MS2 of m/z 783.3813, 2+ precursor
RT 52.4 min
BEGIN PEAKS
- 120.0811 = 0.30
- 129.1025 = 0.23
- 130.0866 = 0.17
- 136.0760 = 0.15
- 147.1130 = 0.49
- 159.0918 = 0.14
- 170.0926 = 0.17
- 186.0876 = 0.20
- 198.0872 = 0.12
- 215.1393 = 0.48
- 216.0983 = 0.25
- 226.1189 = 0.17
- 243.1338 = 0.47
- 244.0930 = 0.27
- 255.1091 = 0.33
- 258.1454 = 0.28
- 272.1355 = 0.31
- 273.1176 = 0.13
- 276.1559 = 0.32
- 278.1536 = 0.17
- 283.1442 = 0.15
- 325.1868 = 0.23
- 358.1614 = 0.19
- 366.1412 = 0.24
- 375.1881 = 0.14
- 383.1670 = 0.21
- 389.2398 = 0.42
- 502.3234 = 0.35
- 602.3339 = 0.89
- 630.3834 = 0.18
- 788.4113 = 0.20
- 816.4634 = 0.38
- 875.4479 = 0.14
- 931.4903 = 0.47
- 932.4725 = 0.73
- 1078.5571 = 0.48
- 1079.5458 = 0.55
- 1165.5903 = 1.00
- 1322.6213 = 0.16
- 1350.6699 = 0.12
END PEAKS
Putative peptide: GGTGQSFDWQLLEK
Est. probability: 99%
Chemical formula: C70H104N18O23
Calculated monoisotopic mass: 1564.7522 Da
Mass error: -2.6 ppm
Explained intensity: 65%
Backbone bonds with an ion: 11 of 13
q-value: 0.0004
Source protein: Multifunctional fusion protein (trpCF, A0A6L9JM73)
Observed mass: 1564.748 Da
Stretches of unproven order: G1-T3
Interpreted peaks:
ion	m/z
y1 +K	147.11
y2 +E	276.16
y3 +L	389.24
y4 +L	502.32
y5 +Q	630.38
y6 +W	816.46
y7 +D	931.49
y8 +F	1078.56
y9 +S	1165.59
y11 +GQ	1350.67
b3 +GGT	216.10
b4 +G	273.12
y1-H2O	129.10
y1-NH3	130.09
y2-H2O	258.15
b3-H2O	198.09
b4-H2O	255.11
b5-H2O	383.17
int(GQ)	186.09
int(LE-CO)	215.14
int(LE)	243.13
imm. F	120.08
imm. W	159.09
y8 isotope	1079.55

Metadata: Sample species: Photorhabdus laumondii. Proteins were proteolysed with trypsin. Data acquired on Q Exactive.